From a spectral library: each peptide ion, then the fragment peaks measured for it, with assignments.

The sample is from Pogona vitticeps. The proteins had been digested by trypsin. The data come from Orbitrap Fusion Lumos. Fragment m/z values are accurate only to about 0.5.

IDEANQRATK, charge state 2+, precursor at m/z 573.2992
(1032.51,83.5) y9+
(1017.58,8.7)
(1015.48,19.6) y9-NH3+
(999.49,28.6) b9+
(917.49,60.4) y8+
(900.48,9.4) y8-NH3+
(898.52,13.1) b8+
(827.38,7.7) b7+
(800.68,9.5)
(788.46,53.4) y7+
(787.62,8.2)
(771.47,12.8) y7-NH3+
(736.90,21.2)
(728.54,10.1)
(717.43,43.5) y6+
(700.37,8.8) y6-NH3+
(686.46,19.6)
(673.10,15.3)
(603.36,14.2) y5+
(566.97,14.8)
(564.94,40.5)
(564.09,27.1)
(555.55,8.0)
(549.47,8.0)
(543.56,8.4)
(540.63,7.4)
(534.30,47.8)
(528.39,7.2)
(516.86,74.1) y9++
(508.01,13.5)
(500.43,11.8) b9++
(486.51,7.5)
(475.30,8.1) y4+
(459.45,100.0) y8++
(450.40,33.0)
(394.87,12.7) y7++
(358.21,16.3) b3+
(244.16,9.2)
(229.14,26.2) b2+
(201.09,13.3) a2+
Reliability: very strong, 99%

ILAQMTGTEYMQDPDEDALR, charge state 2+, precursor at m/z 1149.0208
(1871.75,24.7) y16+
(1853.79,6.9) y16-H2O+
(1740.75,49.4) y15+
(1722.79,10.0) y15-H2O+
(1639.69,55.7) y14+
(1621.68,8.9) y14-H2O+
(1582.71,18.2) y13+
(1481.64,28.9) y12+
(1463.66,8.3) y12-H2O+
(1416.76,7.0)
(1415.82,22.2)
(1352.60,40.4) y11+
(1317.60,6.2)
(1231.54,6.2)
(1206.68,6.1)
(1189.56,33.3) y10+
(1140.67,11.6)
(1138.90,7.1)
(1135.84,12.5)
(1131.46,6.2)
(1129.36,9.2)
(1123.52,8.2)
(1081.78,6.1)
(1077.67,15.0)
(1058.58,18.6) y9+
(1041.50,11.2) y9-NH3+
(1026.64,7.7)
(991.58,8.0) y17-H2O++
(930.50,17.9) y8+
(927.61,6.8)
(914.56,7.6)
(880.54,6.2)
(815.44,100.0) y7+
(798.43,6.7)
(758.46,6.1)
(603.40,16.8) y5+
(585.36,6.0) y5-H2O+
(359.33,12.8) y3+
(313.28,6.4)
(227.22,10.9) b2+
Reliability: very strong, 99%

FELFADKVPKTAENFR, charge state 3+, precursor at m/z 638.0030
(1061.65,15.8) y9+
(962.55,100.0) y8+
(950.50,9.9) b8+
(883.70,19.2)
(882.97,13.0) y15++
(874.20,7.2)
(865.55,5.4) y7+
(849.20,6.3)
(818.69,66.9) y14++
(803.38,7.5)
(795.60,5.4)
(788.53,5.7)
(762.08,61.4) y13++
(753.22,7.5)
(737.41,24.4) y6+
(734.08,5.5)
(708.67,5.8)
(688.65,37.5) y12++
(679.39,7.1) y12-H2O++
(674.31,19.9) b12++
(652.76,8.6) y11++
(632.89,5.7)
(623.85,11.4)
(617.60,7.1)
(595.54,9.9) y10++
(583.37,10.8)
(576.29,5.8)
(565.32,8.9) y4+
(561.30,12.2)
(546.26,14.5) y14+++
(531.34,5.8) y9++
(522.51,6.9) y9-H2O++
(508.42,11.1) y13+++
(481.96,20.7) y8++
(472.99,6.6) y8-H2O++
(414.27,7.8)
(390.20,11.4) b3+
(278.29,6.1)
(277.13,42.9) b2+
(249.13,27.9) a2+
Reliability: very strong, 99%

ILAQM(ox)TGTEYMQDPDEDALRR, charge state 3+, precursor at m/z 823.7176
(1217.70,13.2)
(1178.83,14.5) y20++
(1146.70,13.1)
(1122.26,100.0) y19++
(1112.99,15.6) y19-H2O++
(1104.65,16.1)
(1102.70,11.8)
(1090.21,80.2)
(1086.40,33.5) y9+ or y18++
(1077.83,26.0)
(1073.32,15.5)
(1054.81,26.9)
(1045.94,20.1)
(1031.61,14.0)
(1022.72,81.0) y17++
(1013.71,18.1) b18++ or y17-H2O++
(990.69,46.7)
(971.54,71.5) y8+
(953.51,23.5) y8-H2O+
(949.13,88.0) y16++
(940.58,14.0)
(926.59,13.5)
(902.05,10.6)
(898.65,63.9) y15++
(886.87,15.1)
(870.10,22.0) y14++
(819.64,17.4) y13++
(814.80,33.4)
(797.55,10.3)
(759.48,18.3) y6+
(755.53,16.2)
(754.80,13.0) y12++
(737.41,17.2)
(736.65,10.5)
(718.96,18.7)
(673.63,17.8) y11++
(515.43,10.9) y4+
(486.55,55.8) y8++
(227.19,22.0) b2+
(199.25,29.9) a2+
Reliability: very strong, 99%